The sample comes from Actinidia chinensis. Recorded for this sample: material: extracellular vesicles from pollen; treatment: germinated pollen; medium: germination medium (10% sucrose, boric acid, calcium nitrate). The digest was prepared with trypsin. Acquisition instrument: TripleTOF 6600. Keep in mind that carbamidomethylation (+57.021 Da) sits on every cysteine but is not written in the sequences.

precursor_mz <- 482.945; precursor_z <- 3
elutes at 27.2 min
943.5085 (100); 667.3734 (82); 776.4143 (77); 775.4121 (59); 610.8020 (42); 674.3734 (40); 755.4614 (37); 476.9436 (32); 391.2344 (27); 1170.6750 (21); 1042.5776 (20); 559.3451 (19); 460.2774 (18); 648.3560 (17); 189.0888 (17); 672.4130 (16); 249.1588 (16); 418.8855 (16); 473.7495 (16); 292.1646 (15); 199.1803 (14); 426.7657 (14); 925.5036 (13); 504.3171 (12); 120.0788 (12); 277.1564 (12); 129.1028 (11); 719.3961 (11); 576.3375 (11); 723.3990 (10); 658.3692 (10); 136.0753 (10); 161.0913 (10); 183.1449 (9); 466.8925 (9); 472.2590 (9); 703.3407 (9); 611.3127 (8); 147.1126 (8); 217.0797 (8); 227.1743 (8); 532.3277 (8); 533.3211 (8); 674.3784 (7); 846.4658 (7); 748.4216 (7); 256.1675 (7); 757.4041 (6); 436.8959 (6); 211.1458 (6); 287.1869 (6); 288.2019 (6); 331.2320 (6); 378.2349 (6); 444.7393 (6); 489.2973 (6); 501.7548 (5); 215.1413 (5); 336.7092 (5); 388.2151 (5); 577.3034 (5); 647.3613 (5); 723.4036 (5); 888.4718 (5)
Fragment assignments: y1 +K = 147.1126, y3 +AL = 331.2320, y4 +E = 460.2774, y5 +V = 559.3451, y6 +D = 674.3734, y7 +T = 775.4121, y7²⁺ = 388.2151, y8 +A = 846.4658, y9 +P = 943.5085, y9²⁺ = 472.2590, y10 +V = 1042.5776, y11 +K = 1170.6750, y12²⁺ +Y = 667.3734, b2 +IY = 277.1564, b4 +KV = 504.3171, b6 +PA = 672.4130, b6²⁺ = 336.7092, b8 +TD = 888.4718, b8²⁺ = 444.7393, y1-H2O = 129.1028, y7-H2O = 757.4041, y9-H2O = 925.5036, y12-H2O²⁺ = 658.3692, a2 = 249.1588, p-H2O³⁺ = 476.9436, internal YK = 292.1646, internal YKV = 391.2344, immonium Y = 136.0753
Putative peptide: IYKVPATDVEALK (secure, 99%)
Formula: C67H111N15O20 | Share of listed intensity explained: 57% | From protein: Guanosine nucleotide diphosphate dissociation inhibitor (CEY00_Acc05396, A0A2R6RJ37) | Location: 115-127 | Taxon: Actinidia chinensis | Residues the ladder does not order: A11-L12